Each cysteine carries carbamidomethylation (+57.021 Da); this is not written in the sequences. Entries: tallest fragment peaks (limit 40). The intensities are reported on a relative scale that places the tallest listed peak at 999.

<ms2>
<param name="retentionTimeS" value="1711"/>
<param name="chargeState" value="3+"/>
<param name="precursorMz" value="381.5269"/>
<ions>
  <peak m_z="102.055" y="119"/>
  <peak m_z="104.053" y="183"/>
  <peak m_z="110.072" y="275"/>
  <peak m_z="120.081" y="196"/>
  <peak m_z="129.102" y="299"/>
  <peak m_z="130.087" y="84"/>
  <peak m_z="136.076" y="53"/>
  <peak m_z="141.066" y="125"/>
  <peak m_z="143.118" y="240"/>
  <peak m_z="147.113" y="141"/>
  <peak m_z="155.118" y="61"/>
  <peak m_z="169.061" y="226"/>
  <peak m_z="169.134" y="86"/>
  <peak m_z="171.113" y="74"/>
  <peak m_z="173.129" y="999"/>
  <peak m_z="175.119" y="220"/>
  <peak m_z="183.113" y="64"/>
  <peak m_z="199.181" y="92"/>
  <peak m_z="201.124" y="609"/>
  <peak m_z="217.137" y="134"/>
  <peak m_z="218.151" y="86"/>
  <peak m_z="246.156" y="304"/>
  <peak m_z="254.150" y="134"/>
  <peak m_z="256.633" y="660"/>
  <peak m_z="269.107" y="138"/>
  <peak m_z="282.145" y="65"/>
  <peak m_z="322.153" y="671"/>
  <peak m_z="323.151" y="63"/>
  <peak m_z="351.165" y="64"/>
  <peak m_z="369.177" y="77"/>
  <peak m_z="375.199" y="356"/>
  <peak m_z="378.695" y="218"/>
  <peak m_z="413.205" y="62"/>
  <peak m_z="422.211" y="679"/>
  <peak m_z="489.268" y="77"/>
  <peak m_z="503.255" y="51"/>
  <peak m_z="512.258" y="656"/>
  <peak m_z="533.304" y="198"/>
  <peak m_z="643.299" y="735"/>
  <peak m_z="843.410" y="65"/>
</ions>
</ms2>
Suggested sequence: EGLSIMHEAR [99%]
Elemental formula: C47H79N15O16S
Theoretical neutral mass: 1141.5550 Da
Precursor error: +3.4 ppm
Bonds covered: 7 of 9
From protein: Uncharacterized protein KIAA1671 (KIAA1671, Q9BY89)
Protein positions: 1420-1429
Residues the ladder does not order: E1-L3
Annotation: 102.055: a1, 104.053: immonium M, 110.072: immonium H, 143.118: int. GL-CO, 169.061: b2-H2O, 171.113: int. GL, 173.129: int. LS-CO, 175.119: y1, 183.113: int. LS-H2O, 201.124: int. LS, 246.156: y2, 256.633: y4^2, 269.107: int. MH, 282.145: b3-H2O, 322.153: y5^2, 369.177: b4-H2O, 375.199: y3, 378.695: y6^2, 413.205: y7-H2O^2, 422.211: y7^2, 512.258: y4, 643.299: y5, 843.410: y7

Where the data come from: Sample source (organism): Homo sapiens. Sample details: strain: HEK293T; medium: DMEM with 10% fetal calf serum and 2 mM glutamine; method: Q Exactive, HCD, label-free. Digestion: trypsin. Frag. method: HCD.